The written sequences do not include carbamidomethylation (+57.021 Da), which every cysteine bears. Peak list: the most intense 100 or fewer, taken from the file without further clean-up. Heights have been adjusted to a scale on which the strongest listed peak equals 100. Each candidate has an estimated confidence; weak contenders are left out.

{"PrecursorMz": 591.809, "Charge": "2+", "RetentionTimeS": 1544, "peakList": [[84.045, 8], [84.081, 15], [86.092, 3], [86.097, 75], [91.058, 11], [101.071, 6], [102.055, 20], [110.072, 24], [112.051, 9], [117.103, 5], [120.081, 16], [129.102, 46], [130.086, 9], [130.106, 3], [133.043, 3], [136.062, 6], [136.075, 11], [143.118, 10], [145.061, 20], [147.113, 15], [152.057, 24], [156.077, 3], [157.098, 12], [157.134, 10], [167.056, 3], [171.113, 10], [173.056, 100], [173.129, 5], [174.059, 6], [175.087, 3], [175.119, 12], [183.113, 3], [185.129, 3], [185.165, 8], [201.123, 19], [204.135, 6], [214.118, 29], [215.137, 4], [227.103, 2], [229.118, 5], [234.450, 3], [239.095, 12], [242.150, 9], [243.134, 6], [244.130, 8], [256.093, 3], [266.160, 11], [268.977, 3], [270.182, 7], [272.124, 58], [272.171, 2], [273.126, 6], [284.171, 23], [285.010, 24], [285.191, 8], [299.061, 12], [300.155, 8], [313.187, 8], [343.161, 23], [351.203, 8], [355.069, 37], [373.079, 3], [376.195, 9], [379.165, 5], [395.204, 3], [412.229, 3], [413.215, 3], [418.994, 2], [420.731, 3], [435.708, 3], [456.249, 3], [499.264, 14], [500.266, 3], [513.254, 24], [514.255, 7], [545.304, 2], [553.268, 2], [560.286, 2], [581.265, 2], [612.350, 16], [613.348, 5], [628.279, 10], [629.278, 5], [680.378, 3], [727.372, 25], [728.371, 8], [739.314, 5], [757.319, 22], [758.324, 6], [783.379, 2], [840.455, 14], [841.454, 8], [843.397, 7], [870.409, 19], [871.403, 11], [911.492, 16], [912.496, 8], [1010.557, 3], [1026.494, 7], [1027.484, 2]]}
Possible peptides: {"(carb)-EVALDLSQHK": "confident"}
Mods: carbamylation on the N-terminus | Calculated monoisotopic mass: 1181.6041 Da | Intensity explained: 59% | Backbone bonds with an ion: 9 of 9 | Neutral mass: 1181.603 Da
Fragment assignments: y1 147.113; y2 284.171; y3 412.229; y4 499.264; y5 612.350; y6 727.372; y7 840.455; y7 2+ 420.731; y8 911.492; y9 1010.557; b1 173.056; b2 272.124; b3 343.161; b4 456.249; y1-H2O 129.102; y1-NH3 130.086; y2-H2O 266.160; y3-NH3 395.204; a1 145.061; a2 244.130; internal VA-CO 143.118; internal AL-CO 157.134; internal VA 171.113; internal LS-CO 173.129; internal LS-H2O 183.113; internal AL 185.129; internal LS 201.123; internal LD 229.118; internal ALD 300.155; immonium E-H2O 84.045; immonium K-NH3 84.081; immonium L/I 86.097; immonium Q 101.071; immonium E 102.055; immonium H 110.072; y1-H2O 13C 130.106; b1 13C 174.059; b2 13C 273.126; y4 13C 500.266; y5 13C 613.348; y6 13C 728.371; y7 13C 841.454; y8 13C 912.496

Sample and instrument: In terms of species, the sample is from Homo sapiens. The sample: material: lung tissue; clinical group: adjacent non-tumor lung; method: label-free LC-MS/MS, Q Exactive, basic reversed-phase fractionation; fraction: bRPLC fraction 05. The proteins underwent trypsin digestion. Fragmentation was done with HCD.